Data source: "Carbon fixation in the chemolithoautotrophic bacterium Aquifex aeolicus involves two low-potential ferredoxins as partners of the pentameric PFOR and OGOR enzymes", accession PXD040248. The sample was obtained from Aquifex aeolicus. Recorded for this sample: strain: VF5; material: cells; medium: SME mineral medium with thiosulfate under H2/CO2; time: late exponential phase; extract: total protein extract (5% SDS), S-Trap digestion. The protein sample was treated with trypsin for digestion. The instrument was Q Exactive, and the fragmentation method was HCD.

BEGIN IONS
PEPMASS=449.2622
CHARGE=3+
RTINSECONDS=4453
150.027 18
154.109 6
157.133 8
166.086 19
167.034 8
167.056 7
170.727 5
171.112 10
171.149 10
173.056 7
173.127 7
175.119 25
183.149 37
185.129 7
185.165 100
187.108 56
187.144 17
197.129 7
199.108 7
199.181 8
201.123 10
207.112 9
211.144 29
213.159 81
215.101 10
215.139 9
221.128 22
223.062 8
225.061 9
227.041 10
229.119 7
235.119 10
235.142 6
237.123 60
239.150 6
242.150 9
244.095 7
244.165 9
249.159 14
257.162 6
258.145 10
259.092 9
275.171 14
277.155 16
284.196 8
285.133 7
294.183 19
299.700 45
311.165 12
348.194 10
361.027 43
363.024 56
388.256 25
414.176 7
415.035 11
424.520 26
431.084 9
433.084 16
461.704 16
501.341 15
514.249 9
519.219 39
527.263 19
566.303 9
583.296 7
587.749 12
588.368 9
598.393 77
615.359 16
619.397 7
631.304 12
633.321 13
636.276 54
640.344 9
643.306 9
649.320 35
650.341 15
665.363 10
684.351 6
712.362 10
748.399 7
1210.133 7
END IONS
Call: YKEEVVPILQK
Confidence: 0.99
Mods: none; Formula: C63H104N14O18; Calculated monoisotopic mass: 1344.7653 Da; Bond coverage: 5 of 10; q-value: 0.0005; From protein: Large ribosomal subunit protein uL5 (rplE, O67568); Measured neutral mass: 1344.765 Da; Residues the ladder does not order: Y1-V5, Q10-K11
Matched peaks: 275.171: y2, 388.256: y3, 501.341: y4, 598.393: y5, 299.700: y5²⁺, 649.320: b5, 257.162: y2-H2O, 258.145: y2-NH3, 631.304: b5-H2O